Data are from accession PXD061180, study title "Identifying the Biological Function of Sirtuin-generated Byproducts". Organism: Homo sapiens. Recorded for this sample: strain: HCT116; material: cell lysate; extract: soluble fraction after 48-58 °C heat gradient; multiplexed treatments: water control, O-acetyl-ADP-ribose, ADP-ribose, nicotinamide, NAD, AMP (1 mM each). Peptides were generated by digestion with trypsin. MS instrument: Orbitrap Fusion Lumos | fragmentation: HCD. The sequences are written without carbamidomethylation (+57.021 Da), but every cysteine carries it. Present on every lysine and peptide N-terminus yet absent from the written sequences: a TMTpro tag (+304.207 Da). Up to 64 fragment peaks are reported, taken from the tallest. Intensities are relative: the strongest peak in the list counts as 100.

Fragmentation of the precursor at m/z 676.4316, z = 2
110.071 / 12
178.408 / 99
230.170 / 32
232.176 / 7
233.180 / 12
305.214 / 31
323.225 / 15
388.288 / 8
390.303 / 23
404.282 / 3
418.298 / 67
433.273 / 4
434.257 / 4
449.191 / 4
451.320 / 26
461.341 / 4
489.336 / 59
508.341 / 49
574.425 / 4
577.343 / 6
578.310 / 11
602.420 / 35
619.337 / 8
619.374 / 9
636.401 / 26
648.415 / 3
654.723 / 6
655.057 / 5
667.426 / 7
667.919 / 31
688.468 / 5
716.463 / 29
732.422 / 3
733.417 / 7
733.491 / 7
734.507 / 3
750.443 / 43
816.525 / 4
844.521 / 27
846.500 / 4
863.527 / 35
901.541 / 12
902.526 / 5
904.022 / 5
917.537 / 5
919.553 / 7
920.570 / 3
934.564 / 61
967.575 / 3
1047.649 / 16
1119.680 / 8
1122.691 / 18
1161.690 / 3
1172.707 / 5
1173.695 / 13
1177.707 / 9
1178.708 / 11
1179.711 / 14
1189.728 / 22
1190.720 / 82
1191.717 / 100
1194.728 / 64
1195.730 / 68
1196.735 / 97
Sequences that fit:
1) LALNQGK, probability 0.99
Theoretical neutral mass: 1350.8480 Da
Error: +0.5 ppm
Explained intensity: 43%
Cleavages seen: 6 of 6
Protein match: Mediator of RNA polymerase II transcription subunit 4 (MED4, Q9NPJ6)
Residues: 82-88
Assigned peaks: 451.320 is y1 +K; 508.341 is y2 +G; 636.401 is y3 +Q; 750.443 is y4 +N; 863.527 is y5 +L; 934.564 is y6 +A; 418.298 is b1 +L; 489.336 is b2 +A; 602.420 is b3 +L; 716.463 is b4 +N; 844.521 is b5 +Q; 901.541 is b6 +G; 619.374 is y3-NH3; 733.417 is y4-NH3; 846.500 is y5-NH3; 917.537 is y6-NH3; 390.303 is a1; 461.341 is a2; 574.425 is a3; 688.468 is a4; 816.525 is a5; 667.426 is p-H2O 2+; 667.919 is p-NH3 2+; 305.214 is tag ion